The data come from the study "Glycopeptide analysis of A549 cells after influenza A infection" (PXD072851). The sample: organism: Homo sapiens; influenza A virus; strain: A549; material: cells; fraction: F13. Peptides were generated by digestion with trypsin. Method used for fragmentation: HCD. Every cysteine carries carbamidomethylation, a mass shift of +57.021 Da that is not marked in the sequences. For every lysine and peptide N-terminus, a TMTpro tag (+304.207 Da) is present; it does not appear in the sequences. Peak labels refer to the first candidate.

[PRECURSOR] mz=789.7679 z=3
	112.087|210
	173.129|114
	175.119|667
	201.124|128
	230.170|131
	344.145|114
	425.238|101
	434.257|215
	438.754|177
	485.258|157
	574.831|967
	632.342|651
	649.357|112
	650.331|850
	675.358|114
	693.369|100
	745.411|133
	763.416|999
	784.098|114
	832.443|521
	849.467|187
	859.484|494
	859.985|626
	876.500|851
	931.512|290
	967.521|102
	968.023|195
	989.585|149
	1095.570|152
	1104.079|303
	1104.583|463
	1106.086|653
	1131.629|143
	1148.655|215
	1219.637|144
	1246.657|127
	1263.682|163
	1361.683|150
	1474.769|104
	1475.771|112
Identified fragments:
112.09  imm R-NH3
173.13  int SL-CO
175.12  y1
201.12  int SL
344.15  int LDD
425.24  y7 2+
434.26  b1
485.26  y4-NH3
574.83  y10 2+
632.34  y11 2+
649.36  y5
650.33  b3
745.41  b4-H2O
763.42  b4
784.10  parent-NH3 3+
832.44  y7-NH3
849.47  y7
859.48  y15 2+
859.99  y15 2+ isotope
876.50  b5
931.51  y8-NH3
967.52  y17 2+
968.02  y17 2+ isotope
989.59  b6
1131.63  y10-NH3
1148.66  y10
1219.64  b8
1246.66  y11-NH3
1263.68  y11
1361.68  y12-NH3
1474.77  y13-NH3
1475.77  y13-NH3 isotope
Putative IDs: {"ETDLLLDDSLVSIFGNRR": "99%"}
Modifications: only the fixed ones
Chemical formula: C97[13C]7H172N26[15N]2O34
Theoretical neutral mass: 2366.2766 Da
Matched intensity: 83%
Bonds covered: 10 of 17
Source protein: Peroxiredoxin-5, mitochondrial (PRDX5, P30044)
Residues: 160-177
Taxon: Homo sapiens
Measured neutral mass: 2366.282 Da
Order not fixed by the main ion series: T2-D3, S9-V11, S12-I13, F14-R17